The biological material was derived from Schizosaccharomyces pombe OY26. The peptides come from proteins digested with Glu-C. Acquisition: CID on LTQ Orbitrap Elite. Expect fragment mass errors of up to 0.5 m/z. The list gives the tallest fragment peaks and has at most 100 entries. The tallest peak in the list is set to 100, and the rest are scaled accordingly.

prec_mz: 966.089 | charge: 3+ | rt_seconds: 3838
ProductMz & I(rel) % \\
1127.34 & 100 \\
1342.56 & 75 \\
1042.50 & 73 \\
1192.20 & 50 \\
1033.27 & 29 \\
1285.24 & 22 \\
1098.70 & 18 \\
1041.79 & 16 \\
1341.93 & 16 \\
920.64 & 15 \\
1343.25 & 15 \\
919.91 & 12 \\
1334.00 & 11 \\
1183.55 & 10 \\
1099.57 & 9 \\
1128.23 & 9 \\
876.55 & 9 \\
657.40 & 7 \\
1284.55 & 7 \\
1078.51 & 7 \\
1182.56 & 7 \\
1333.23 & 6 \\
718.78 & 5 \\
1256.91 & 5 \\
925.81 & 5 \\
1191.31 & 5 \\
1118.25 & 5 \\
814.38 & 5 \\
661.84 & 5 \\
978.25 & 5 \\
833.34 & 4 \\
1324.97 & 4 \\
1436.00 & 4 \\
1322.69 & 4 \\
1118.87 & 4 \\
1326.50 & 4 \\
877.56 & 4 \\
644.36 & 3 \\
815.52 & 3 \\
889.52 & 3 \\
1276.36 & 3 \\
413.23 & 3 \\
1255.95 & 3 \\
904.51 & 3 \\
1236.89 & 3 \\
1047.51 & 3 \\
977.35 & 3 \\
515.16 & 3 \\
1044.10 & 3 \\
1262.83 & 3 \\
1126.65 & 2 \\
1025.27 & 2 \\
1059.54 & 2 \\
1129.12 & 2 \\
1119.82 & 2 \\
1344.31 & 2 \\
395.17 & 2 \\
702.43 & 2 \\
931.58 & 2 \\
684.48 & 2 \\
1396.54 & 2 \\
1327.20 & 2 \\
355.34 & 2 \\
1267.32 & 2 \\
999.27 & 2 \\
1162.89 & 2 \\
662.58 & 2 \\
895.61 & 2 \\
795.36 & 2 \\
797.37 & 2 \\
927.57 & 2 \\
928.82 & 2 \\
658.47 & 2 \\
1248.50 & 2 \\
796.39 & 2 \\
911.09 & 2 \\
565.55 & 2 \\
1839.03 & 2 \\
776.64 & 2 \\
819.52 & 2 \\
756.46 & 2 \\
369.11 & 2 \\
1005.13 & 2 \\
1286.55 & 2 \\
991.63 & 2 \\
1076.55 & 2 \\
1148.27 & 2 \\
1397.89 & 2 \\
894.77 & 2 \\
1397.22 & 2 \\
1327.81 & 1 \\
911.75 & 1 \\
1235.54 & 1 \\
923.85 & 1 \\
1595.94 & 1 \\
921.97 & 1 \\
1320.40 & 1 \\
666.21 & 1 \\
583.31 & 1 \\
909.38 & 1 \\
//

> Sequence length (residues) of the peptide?
28 residues in total.

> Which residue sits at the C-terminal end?
Glutamate, i.e. E.

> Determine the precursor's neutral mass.
(m/z − 1.00728) × 3 = 2895.245 Da.

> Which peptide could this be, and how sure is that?
- NVDGEEGIEDSSNDISSTTSSDGRAKPE: very high

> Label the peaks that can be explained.
ion	m/z
y(3)-H2O	355.34
b(5)	515.16
b(6)	644.36
y(6)	657.40
y(6) iso1	658.47
y(13)^2	661.84
b(8)	814.38
y(17)^2	876.55
y(18)^2	919.91
y(19)^2	977.35
y(20)-H2O^2 or y(20)-NH3^2	1033.27
y(20)^2	1041.79
y(10)	1047.51
y(21)^2	1098.70
y(22)^2	1127.34
y(23)-H2O^2	1182.56
b(25)^2	1262.83
y(25)^2	1284.55
y(13)	1322.69
b(26)^2	1326.50
y(26)^2	1342.56

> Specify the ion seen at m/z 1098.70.
The signal at m/z 1098.70 corresponds to y(21)^2, namely the last 21 residues (IEDSSNDISSTTSSDGRAKPE), charge 2+.

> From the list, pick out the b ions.
b5, b6, b8, b25 and b26.

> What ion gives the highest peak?
mz=1127.34; ion=y(22)^2; description=the last 22 residues (GIEDSSNDISSTTSSDGRAKPE), charge 2+

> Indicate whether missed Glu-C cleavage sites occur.
Missed cleavages: 3; C-terminal to E5, E6 and E9.